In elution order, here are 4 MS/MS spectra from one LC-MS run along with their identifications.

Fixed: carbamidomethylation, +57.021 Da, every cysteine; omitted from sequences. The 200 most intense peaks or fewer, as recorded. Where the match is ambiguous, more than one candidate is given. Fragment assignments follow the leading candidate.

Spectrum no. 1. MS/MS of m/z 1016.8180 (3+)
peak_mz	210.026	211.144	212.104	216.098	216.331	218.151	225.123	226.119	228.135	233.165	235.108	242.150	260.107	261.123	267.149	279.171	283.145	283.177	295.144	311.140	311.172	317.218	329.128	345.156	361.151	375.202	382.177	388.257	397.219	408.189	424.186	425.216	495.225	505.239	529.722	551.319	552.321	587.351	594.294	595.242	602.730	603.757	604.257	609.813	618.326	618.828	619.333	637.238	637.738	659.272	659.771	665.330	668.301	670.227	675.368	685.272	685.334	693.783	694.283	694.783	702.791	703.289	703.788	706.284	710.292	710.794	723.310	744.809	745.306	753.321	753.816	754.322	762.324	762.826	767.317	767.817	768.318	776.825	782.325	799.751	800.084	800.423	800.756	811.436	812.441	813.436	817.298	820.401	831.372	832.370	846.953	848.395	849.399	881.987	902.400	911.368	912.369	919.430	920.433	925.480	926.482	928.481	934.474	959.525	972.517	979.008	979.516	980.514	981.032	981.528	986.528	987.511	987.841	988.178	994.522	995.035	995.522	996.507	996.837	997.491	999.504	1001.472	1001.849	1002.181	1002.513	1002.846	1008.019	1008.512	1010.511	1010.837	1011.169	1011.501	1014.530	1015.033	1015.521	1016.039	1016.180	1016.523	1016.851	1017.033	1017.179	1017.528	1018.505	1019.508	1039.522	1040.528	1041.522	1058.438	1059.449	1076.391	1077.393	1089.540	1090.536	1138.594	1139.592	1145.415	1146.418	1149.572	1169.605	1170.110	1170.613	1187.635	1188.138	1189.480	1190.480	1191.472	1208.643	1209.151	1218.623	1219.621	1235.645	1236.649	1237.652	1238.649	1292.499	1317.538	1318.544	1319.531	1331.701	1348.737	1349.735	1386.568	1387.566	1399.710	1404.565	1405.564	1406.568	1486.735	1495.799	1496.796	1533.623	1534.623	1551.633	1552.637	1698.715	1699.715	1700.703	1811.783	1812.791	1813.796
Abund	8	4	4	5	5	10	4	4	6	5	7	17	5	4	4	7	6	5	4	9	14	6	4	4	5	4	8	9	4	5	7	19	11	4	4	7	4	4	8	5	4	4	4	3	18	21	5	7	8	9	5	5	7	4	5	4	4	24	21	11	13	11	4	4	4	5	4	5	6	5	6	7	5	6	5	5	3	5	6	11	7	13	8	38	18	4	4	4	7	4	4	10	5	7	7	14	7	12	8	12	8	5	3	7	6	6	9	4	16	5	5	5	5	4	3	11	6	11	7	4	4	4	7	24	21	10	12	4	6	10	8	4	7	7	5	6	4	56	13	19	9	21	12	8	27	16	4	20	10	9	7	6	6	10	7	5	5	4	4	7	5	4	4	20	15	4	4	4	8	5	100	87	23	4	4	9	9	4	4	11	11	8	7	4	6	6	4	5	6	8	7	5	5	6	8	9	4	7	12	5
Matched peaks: [(218.151, "y2"), (317.218, "y3"), (388.257, "y4"), (551.319, "y5"), (811.436, "y7"), (925.480, "y8"), (1039.522, "y9"), (1138.594, "y10"), (1235.645, "y11"), (618.326, "y11²⁺"), (1348.737, "y12"), (1495.799, "y13"), (242.150, "b2"), (782.325, "b6"), (911.368, "b7"), (1058.438, "b8"), (529.722, "b8²⁺"), (1189.480, "b9"), (595.242, "b9²⁺"), (1317.538, "b10"), (659.272, "b10²⁺"), (1404.565, "b11"), (702.791, "b11²⁺"), (1551.633, "b12"), (1698.715, "b13"), (1811.783, "b14"), (1218.623, "y11-NH3"), (609.813, "y11-NH3²⁺"), (1331.701, "y12-NH3"), (225.123, "b2-NH3"), (1386.568, "b11-H2O"), (693.783, "b11-H2O²⁺"), (1533.623, "b12-H2O"), (767.317, "b12-H2O²⁺"), (767.817, "b12-NH3²⁺"), (211.144, "int LP"), (212.104, "int NP"), (216.098, "int QS"), (235.108, "int SF"), (260.107, "int MQ"), (261.123, "int PY"), (267.149, "int FF-CO"), (295.144, "int FF"), (311.172, "int PVN"), (382.177, "int SFF"), (424.186, "int PYY"), (425.216, "int PVNN"), (495.225, "int PYYA"), (594.294, "int PYYAV"), (665.330, "int PYYAVA"), (685.334, "int PVNNPY"), (552.321, "y5 13C"), (618.828, "y11²⁺ 13C"), (619.333, "y11²⁺ 13C2"), (659.771, "b10²⁺ 13C"), (694.283, "b11-H2O²⁺ 13C"), (694.783, "b11-H2O²⁺ 13C2"), (703.289, "b11²⁺ 13C"), (703.788, "b11²⁺ 13C2"), (768.318, "b12-NH3²⁺ 13C"), (812.441, "y7 13C"), (912.369, "b7 13C"), (926.482, "y8 13C"), (1040.528, "y9 13C"), (1041.522, "y9 13C2"), (1059.449, "b8 13C"), (1139.592, "y10 13C"), (1190.480, "b9 13C"), (1219.621, "y11-NH3 13C"), (1236.649, "y11 13C"), (1237.652, "y11 13C2"), (1238.649, "y11 13C3"), (1318.544, "b10 13C"), (1349.735, "y12 13C"), (1387.566, "b11-H2O 13C"), (1405.564, "b11 13C"), (1406.568, "b11 13C2"), (1496.796, "y13 13C"), (1534.623, "b12-H2O 13C"), (1552.637, "b12 13C"), (1699.715, "b13 13C"), (1812.791, "b14 13C"), (1813.796, "b14 13C2")]
Hits: {"LQCDQHEFMQSFFLPVNNPYYAVAK as its M+2 isotope": "99%"}
Modified residues: only the fixed ones | Explained intensity: 54% | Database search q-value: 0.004 | Species: Candidatus Nitrospira | Precursor neutral mass: 3047.432 Da (M+2 peak) | Order not fixed by the main ion series: L1-Q2, C3-H6, P19-Y20, A24-K25

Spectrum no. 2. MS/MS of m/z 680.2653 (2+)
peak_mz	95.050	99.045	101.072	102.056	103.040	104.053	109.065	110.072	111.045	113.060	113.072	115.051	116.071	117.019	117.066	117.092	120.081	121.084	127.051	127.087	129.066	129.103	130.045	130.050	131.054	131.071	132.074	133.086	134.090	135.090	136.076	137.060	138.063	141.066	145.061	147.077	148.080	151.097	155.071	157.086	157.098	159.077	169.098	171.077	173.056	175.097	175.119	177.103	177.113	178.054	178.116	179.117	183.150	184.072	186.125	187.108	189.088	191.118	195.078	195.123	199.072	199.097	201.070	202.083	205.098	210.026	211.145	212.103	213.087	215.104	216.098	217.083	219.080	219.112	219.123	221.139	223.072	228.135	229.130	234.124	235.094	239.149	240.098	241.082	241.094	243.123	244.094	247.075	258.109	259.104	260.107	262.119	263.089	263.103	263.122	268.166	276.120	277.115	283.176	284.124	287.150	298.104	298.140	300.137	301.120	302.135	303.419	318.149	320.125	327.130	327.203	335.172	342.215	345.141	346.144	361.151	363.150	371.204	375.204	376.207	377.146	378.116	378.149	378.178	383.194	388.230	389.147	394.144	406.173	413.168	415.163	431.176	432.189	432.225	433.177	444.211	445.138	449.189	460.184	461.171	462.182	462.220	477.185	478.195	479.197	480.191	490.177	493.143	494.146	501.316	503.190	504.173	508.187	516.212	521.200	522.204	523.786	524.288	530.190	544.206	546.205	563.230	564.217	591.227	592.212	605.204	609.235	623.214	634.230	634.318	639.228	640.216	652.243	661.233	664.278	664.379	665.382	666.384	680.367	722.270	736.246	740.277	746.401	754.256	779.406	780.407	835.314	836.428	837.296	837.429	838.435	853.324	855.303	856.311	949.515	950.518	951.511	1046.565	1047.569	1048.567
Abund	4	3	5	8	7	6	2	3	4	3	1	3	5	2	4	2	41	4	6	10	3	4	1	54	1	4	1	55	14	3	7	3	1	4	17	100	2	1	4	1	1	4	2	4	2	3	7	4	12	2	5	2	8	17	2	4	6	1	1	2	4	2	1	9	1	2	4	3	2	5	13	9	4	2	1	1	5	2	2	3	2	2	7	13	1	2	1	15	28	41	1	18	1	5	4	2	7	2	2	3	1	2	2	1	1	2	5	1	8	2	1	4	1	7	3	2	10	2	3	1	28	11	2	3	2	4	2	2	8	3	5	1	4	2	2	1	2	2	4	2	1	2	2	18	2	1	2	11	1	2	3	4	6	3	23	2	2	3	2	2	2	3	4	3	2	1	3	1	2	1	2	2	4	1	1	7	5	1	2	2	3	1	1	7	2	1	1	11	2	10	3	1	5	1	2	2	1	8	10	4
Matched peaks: [(147.077, "y1"), (276.120, "y2"), (363.150, "y3"), (462.220, "y4"), (145.061, "b1"), (202.083, "b2"), (259.104, "b3"), (406.173, "b4"), (521.200, "b5"), (652.243, "b6"), (129.066, "y1-H2O"), (130.050, "y1-NH3"), (258.109, "y2-H2O"), (345.141, "y3-H2O"), (444.211, "y4-H2O"), (184.072, "b2-H2O"), (241.094, "b3-H2O"), (503.190, "b5-H2O"), (634.230, "b6-H2O"), (117.066, "a1"), (378.178, "a4"), (115.051, "int GG"), (169.098, "int VS-H2O"), (177.103, "int GF-CO"), (187.108, "int VS"), (189.088, "int SE-CO"), (199.072, "int SE-H2O"), (205.098, "int GF"), (215.104, "int DV"), (217.083, "int SE"), (219.080, "int DM-CO"), (235.094, "int MM-CO"), (247.075, "int DM"), (262.119, "int GGF"), (263.089, "int MM"), (263.103, "int FD"), (284.124, "int DVS-H2O"), (302.135, "int DVS"), (320.125, "int GFD"), (346.144, "int MDV"), (377.146, "int GGFD"), (378.116, "int DMM"), (394.144, "int FDM"), (431.176, "int DVSE"), (433.177, "int MDVS"), (477.185, "int MMDV"), (493.143, "int DMMD"), (101.072, "immonium Q"), (102.056, "immonium E"), (104.053, "immonium M"), (120.081, "immonium F"), (121.084, "immonium F 13C"), (131.054, "y1-NH3 13C"), (148.080, "y1 13C"), (260.107, "b3 13C"), (263.122, "int GGF 13C"), (378.149, "int GGFD 13C"), (494.146, "int DMMD 13C"), (522.204, "b5 13C")]
Hits: {"(carb)-TGGFDMMDVSEQ": "90%"}
Modified residues: carbamylation on the N-terminus | Precursor error: +3.1 ppm | Explained intensity: 53% | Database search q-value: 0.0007 | Species: Candidatus Nitrospira | Precursor neutral mass: 1358.516 Da | Order not fixed by the main ion series: M7-D8

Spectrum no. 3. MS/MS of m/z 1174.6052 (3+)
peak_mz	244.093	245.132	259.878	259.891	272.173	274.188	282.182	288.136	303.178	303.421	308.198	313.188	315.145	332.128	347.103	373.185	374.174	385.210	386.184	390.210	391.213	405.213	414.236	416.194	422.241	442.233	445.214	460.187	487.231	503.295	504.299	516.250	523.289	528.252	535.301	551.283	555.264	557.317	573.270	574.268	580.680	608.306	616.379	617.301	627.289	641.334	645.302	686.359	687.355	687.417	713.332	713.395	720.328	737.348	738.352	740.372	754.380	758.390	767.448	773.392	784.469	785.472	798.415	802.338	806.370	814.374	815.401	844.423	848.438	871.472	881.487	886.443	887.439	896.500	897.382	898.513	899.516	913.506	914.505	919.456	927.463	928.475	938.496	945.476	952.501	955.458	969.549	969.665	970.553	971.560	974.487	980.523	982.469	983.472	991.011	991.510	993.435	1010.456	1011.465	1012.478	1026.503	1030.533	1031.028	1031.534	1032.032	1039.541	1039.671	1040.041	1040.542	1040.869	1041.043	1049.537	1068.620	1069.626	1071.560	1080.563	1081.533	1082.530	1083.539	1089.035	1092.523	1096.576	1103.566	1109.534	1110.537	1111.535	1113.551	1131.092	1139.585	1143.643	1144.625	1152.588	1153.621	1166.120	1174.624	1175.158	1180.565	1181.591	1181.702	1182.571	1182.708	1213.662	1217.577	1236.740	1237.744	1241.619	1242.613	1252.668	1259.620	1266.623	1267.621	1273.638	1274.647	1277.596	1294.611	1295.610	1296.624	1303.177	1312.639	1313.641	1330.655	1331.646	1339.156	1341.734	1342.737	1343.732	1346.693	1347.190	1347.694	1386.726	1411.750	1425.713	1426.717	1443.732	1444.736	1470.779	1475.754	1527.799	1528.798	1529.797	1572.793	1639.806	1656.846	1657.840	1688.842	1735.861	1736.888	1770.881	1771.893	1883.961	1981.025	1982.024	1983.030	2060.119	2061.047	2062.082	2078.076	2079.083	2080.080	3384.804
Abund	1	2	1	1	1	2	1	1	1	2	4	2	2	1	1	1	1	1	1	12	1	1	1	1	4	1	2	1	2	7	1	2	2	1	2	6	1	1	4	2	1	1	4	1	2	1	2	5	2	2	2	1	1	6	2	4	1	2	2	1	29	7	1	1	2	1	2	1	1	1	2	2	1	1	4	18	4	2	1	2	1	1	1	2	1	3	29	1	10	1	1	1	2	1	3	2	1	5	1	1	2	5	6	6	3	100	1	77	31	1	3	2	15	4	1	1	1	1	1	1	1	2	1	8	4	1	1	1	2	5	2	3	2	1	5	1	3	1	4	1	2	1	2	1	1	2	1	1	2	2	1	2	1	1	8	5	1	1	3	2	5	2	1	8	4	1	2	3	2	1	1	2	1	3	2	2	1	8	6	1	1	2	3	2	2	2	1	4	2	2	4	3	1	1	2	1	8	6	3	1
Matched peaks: [(303.178, "y2"), (390.210, "y3"), (503.295, "y4"), (616.379, "y5"), (687.417, "y6"), (784.469, "y7"), (898.513, "y8"), (969.549, "y9"), (1068.620, "y10"), (1181.702, "y11"), (1341.734, "y12"), (1470.779, "y13"), (1527.799, "y14"), (1656.846, "y15"), (1770.881, "y16"), (1883.961, "y17"), (1981.025, "y18"), (991.011, "y18²⁺"), (2078.076, "y19"), (1039.541, "y19²⁺"), (245.132, "b2"), (374.174, "b3"), (445.214, "b4"), (516.250, "b5"), (573.270, "b6"), (686.359, "b7"), (773.392, "b8"), (844.423, "b9"), (945.476, "b10"), (1259.620, "b12"), (1330.655, "b13"), (1443.732, "b14"), (373.185, "y3-NH3"), (767.448, "y7-NH3"), (881.487, "y8-NH3"), (1639.806, "y15-NH3"), (2061.047, "y19-NH3"), (1030.533, "y19-H2O²⁺"), (1031.028, "y19-NH3²⁺"), (555.264, "b6-H2O"), (927.463, "b10-H2O"), (1113.551, "b11-H2O"), (1312.639, "b13-H2O"), (1425.713, "b14-H2O"), (244.093, "int NE"), (282.182, "int ALP"), (288.136, "int TW"), (308.198, "int LPP"), (313.188, "int QAL"), (315.145, "int WQ"), (332.128, "int MEA"), (347.103, "int GEC"), (386.184, "int WQA"), (416.194, "int TWQ"), (422.241, "int PPLN"), (460.187, "int GECL"), (487.231, "int ATWQ"), (551.283, "int PPLNE"), (608.306, "int PPLNEG"), (391.213, "y3 13C"), (504.299, "y4 13C"), (574.268, "b6 13C"), (785.472, "y7 13C"), (899.516, "y8 13C"), (928.475, "b10-H2O 13C"), (970.553, "y9 13C"), (971.560, "y9 13C2"), (991.510, "y18²⁺ 13C"), (1031.534, "y19-NH3²⁺ 13C"), (1032.032, "y19-NH3²⁺ 13C2"), (1040.041, "y19²⁺ 13C"), (1040.542, "y19²⁺ 13C2"), (1041.043, "y19²⁺ 13C3"), (1069.626, "y10 13C"), (1182.708, "y11 13C"), (1313.641, "b13-H2O 13C"), (1342.737, "y12 13C"), (1343.732, "y12 13C2"), (1426.717, "b14-H2O 13C"), (1444.736, "b14 13C"), (1528.798, "y14 13C"), (1529.797, "y14 13C2"), (1657.840, "y15 13C"), (1771.893, "y16 13C"), (1982.024, "y18 13C"), (1983.030, "y18 13C2"), (2079.083, "y19 13C"), (2080.080, "y19 13C2")]
Hits: {"LMEAAGISATWQALPPLNEGECLVANPALLSQR as its M+1 isotope": "99%"}
Modified residues: only the fixed ones | Explained intensity: 73% | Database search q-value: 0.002 | Species: Candidatus Nitrospira | Precursor neutral mass: 3520.794 Da (M+1 peak) | Order not fixed by the main ion series: L1-M2, W11-Q12, Q32-R33

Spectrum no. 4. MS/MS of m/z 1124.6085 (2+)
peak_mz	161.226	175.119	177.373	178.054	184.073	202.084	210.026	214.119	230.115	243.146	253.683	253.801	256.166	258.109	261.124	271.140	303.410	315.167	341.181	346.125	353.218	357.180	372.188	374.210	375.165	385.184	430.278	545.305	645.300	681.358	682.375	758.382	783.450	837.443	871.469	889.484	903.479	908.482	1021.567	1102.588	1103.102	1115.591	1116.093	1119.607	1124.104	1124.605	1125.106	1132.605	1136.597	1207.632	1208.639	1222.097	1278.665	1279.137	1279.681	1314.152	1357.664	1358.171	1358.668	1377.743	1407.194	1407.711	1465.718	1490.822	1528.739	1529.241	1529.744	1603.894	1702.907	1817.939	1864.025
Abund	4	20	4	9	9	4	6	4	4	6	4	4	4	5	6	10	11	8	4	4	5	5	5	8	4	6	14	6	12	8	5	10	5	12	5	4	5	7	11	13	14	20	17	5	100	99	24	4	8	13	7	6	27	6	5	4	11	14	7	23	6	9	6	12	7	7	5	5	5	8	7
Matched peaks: [(175.119, "y1"), (681.358, "y5"), (837.443, "y7"), (908.482, "y8"), (1021.567, "y9"), (1136.597, "y10"), (1207.632, "y11"), (1278.665, "y12"), (1377.743, "y13"), (1490.822, "y14"), (1603.894, "y15"), (1864.025, "y17"), (271.140, "b3"), (385.184, "b4"), (645.300, "b6"), (758.382, "b7"), (871.469, "b8"), (243.146, "a3"), (1115.591, "precursor-H2O²⁺"), (1124.605, "precursor²⁺"), (258.109, "int AAD"), (261.124, "int PY"), (357.180, "int VAAD"), (374.210, "int PYL"), (375.165, "int NPY"), (1116.093, "precursor-H2O²⁺ 13C"), (1125.106, "precursor²⁺ 13C"), (1208.639, "y11 13C")]
Hits: {"(carb)-GGINPYLLVAADIAGVTEIYR": "85%"}
Modified residues: carbamylation on the N-terminus | Precursor error: +5.6 ppm | Explained intensity: 52% | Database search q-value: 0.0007 | Species: Candidatus Nitrospira | Precursor neutral mass: 2247.202 Da | Order not fixed by the main ion series: G1-I3, P5-Y6, G15-V16, T17-Y20

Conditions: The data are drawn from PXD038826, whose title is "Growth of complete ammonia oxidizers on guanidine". Material from Candidatus Nitrospira inopinata was analysed. The peptides result from digestion with trypsin. Measured on Q Exactive HF (HCD).